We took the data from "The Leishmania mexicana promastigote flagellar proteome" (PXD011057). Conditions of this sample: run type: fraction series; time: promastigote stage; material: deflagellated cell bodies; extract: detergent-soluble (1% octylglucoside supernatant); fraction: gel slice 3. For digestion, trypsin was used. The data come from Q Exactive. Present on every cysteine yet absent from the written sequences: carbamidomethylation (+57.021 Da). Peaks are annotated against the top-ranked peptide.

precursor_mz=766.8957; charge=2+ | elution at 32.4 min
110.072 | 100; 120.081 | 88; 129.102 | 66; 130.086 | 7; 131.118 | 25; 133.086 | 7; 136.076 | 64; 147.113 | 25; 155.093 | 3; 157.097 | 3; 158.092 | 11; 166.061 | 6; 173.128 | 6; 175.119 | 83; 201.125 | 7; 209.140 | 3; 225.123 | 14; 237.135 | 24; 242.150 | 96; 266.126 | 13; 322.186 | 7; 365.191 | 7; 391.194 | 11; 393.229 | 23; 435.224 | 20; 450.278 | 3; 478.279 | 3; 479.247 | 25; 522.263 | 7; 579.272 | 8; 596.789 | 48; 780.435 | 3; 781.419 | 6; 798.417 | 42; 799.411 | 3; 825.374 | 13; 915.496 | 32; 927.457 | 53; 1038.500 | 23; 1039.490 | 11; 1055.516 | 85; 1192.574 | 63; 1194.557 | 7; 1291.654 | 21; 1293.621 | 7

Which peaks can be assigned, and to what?
m/z 175.12: y1
m/z 322.19: y2
m/z 393.23: y3
m/z 522.26: y4
m/z 798.42: y6
m/z 927.46: y7
m/z 1055.52: y8
m/z 1192.57: y9
m/z 596.79: y9^2
m/z 1291.65: y10
m/z 242.15: b2
m/z 478.28: b4
m/z 158.09: y1-NH3
m/z 391.19: y6-NH3^2
m/z 1038.50: y8-NH3
m/z 225.12: b2-NH3
m/z 209.14: int VH-CO
m/z 237.14: int VH
m/z 266.13: int HQ
m/z 365.19: int QVH
m/z 110.07: H immonium
m/z 120.08: F immonium
m/z 136.08: Y immonium

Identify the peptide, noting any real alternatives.
LQVHQEYLEAFR [99%]

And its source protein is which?
Paraflagellar rod protein 2C (LMXM_16_1430, E9AQV6), residues 505 to 516.